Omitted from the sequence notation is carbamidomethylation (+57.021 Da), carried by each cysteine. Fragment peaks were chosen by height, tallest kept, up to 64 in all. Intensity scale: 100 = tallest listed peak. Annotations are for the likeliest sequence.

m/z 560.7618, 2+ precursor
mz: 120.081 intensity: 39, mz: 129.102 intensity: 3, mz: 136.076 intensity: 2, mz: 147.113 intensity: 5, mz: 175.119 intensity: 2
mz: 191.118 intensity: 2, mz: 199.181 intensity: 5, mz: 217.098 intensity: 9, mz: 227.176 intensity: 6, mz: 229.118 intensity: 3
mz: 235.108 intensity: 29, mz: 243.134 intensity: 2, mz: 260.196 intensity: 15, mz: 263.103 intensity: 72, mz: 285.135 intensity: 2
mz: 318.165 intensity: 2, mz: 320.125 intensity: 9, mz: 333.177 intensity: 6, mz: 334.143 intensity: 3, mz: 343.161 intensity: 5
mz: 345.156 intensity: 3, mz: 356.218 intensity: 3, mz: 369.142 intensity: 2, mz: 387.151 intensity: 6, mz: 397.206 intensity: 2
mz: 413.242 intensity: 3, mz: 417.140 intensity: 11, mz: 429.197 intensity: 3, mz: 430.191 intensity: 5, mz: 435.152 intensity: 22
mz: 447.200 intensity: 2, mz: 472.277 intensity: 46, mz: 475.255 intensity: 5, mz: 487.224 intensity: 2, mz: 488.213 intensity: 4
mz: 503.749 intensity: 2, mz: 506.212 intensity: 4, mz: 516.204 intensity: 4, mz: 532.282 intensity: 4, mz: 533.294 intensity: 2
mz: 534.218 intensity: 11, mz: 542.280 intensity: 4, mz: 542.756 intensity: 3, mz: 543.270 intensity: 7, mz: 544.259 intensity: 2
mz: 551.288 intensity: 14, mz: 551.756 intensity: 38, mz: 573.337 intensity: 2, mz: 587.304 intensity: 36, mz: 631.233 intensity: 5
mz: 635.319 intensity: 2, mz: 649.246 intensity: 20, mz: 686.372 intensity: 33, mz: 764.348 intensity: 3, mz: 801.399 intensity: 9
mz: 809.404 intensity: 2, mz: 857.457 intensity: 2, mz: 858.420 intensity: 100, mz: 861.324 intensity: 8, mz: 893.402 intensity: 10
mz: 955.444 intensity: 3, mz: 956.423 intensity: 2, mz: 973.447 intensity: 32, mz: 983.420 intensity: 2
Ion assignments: 120.081 is imm F; 129.102 is y1-H2O; 147.113 is y1; 229.118 is int. DL; 235.108 is a2; 260.196 is y2; 263.103 is b2; 320.125 is b3; 387.151 is int. DGDV; 417.140 is b4-H2O; 435.152 is b4; 472.277 is y4; 487.224 is y9^2+; 516.204 is b5-H2O; 534.218 is b5; 551.756 is precursor-H2O^2+; 587.304 is y5; 631.233 is b6-H2O; 649.246 is b6; 686.372 is y6; 801.399 is y7; 858.420 is y8; 861.324 is b8; 955.444 is y9-H2O; 956.423 is y9-NH3; 973.447 is y9
ID: FDGDVDPDLK, 99%
Modifications: none | Formula: C49H73N11O19 | Matched intensity: 80% | Stretches of unproven order: P7-D8

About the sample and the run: Conditions of this sample: run type: standard. Tandem mass spectra were obtained by HCD. Source: synthetic peptides.